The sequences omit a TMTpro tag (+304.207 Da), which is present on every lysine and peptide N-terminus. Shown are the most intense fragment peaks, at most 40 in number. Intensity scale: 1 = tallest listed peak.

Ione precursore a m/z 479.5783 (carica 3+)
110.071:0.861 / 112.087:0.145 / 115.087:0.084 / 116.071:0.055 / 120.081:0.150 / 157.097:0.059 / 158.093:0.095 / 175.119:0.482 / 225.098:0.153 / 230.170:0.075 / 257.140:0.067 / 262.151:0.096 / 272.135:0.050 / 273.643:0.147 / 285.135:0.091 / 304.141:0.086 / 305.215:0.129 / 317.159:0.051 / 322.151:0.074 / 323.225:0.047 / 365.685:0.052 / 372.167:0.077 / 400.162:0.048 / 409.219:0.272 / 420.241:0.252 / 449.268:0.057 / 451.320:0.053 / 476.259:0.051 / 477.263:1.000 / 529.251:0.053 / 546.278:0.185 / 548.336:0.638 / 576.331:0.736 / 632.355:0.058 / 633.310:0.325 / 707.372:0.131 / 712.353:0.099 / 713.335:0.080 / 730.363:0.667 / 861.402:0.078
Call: N(deam)GVMPSHFSR
Est. probability: 99%
Formula: C56[13C]7H98N16[15N]2O18S; Monoisotopic mass: 1435.7203 Da; Precursor error: -5.0 ppm; Explained intensity: 93%; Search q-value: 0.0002; Protein: Small ribosomal subunit protein eS19 (RPS19, P39019); Location: 85-94; Species: Homo sapiens; Measured neutral mass: 1435.713 Da; Residues whose order the peaks leave open: none
Identified fragments:
* 110.071 = imm. H
* 112.087 = imm. R-NH3
* 120.081 = imm. F
* 157.097 = int. GV
* 158.093 = y1-NH3
* 175.119 = y1
* 225.098 = int. SH
* 257.140 = int. HF-CO
* 262.151 = y2
* 273.643 = y4++
* 285.135 = int. HF
* 304.141 = int. PSH-H2O
* 305.215 = cleaved tag
* 317.159 = y5++
* 322.151 = int. PSH
* 365.685 = y6++
* 372.167 = int. SHF
* 409.219 = y3
* 420.241 = b1
* 449.268 = a2
* 477.263 = b2
* 529.251 = y4-NH3
* 546.278 = y4
* 548.336 = a3
* 576.331 = b3
* 633.310 = y5
* 707.372 = b4
* 712.353 = y6-H2O
* 713.335 = y6-NH3
* 730.363 = y6
* 861.402 = y7

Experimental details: The sample originates from Homo sapiens. Conditions of this sample: strain: LNCaP; material: nuclear lysate. Enzyme: trypsin. Mass spectrometer: Orbitrap Exploris 480. Fragmentation method: HCD.